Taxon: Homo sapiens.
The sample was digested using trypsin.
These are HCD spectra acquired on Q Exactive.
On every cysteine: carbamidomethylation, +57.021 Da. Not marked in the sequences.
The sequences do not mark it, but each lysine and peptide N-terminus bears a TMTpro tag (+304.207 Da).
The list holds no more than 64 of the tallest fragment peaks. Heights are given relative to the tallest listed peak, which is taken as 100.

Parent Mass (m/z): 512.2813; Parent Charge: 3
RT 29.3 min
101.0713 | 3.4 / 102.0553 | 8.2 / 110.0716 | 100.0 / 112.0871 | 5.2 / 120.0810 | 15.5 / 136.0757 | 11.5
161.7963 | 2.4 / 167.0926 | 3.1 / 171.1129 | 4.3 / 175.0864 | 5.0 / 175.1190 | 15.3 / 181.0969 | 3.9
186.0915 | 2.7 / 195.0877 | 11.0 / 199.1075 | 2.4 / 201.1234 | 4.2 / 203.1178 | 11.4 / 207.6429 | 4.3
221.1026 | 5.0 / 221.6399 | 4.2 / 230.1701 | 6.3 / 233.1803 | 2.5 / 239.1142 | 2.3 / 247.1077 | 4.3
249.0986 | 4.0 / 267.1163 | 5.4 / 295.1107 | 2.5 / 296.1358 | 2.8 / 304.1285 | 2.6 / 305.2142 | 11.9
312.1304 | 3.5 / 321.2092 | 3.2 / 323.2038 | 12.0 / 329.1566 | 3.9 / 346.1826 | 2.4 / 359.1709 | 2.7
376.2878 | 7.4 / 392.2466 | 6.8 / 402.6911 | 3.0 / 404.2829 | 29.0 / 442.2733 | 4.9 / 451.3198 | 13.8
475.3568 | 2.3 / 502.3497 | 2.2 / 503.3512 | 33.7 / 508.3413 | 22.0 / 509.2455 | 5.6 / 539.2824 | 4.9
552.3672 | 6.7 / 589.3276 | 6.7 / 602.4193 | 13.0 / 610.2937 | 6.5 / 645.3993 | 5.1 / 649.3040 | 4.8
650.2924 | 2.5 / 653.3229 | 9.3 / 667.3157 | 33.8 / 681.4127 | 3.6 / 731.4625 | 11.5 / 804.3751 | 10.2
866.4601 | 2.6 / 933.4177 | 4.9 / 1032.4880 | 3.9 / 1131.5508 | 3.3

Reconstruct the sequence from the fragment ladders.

Precursor m/z 512.2813, charge 3+, neutral mass 1533.822 Da.

y series | from C-terminus | start H2O + H+ (19.018):
y1 175.1190: +156.1012 = R
y3 346.1826: +171.0636 = a gap consistent with G + N
y4 509.2455: +163.0629 = Y
y5 610.2937: +101.0482 = T
y6 667.3157: +57.0220 = G
y7 804.3751: +137.0594 = H
y8 933.4177: +129.0426 = E
y9 1032.4880: +99.0703 = V
y10 1131.5508: +99.0628 = V
MH+ - last y ion: 403.28 = V with the terminal +304.21

b ions: N-terminus first, starting mass one proton (1.007):
b1 404.2829: +403.2756 = V with the terminal +304.21
b2 503.3512: +99.0683 = V
b3 602.4193: +99.0681 = V
b4 731.4625: +129.0432 = E

Together the steps give VVVEHGTY[171.0636]R, with each open stretch written as its mass.

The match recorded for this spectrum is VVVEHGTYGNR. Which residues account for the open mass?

171.0636 = GN (calculated 171.064)
Calculated mass 1533.822 Da; observed 1533.822 Da.

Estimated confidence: near certain, 99%
Marked peaks:
  110.0716 immonium H
  667.3157 y6
  503.3512 b2
  404.2829 b1
  175.1190 y1
  602.4193 b3
  305.2142 cleaved tag
  731.4625 b4
  136.0757 immonium Y
  195.0877 int HG
  804.3751 y7
  102.0553 immonium E
  376.2878 a1
  610.2937 y5
  509.2455 y4
  112.0871 immonium R-NH3
  933.4177 y8
  649.3040 y6-H2O
  329.1566 y3-NH3
  1032.4880 y9
  1131.5508 y10
  167.0926 int HG-CO
  402.6911 y7^2+
  296.1358 int HGT
  650.2924 y6-NH3
  346.1826 y3
  475.3568 a2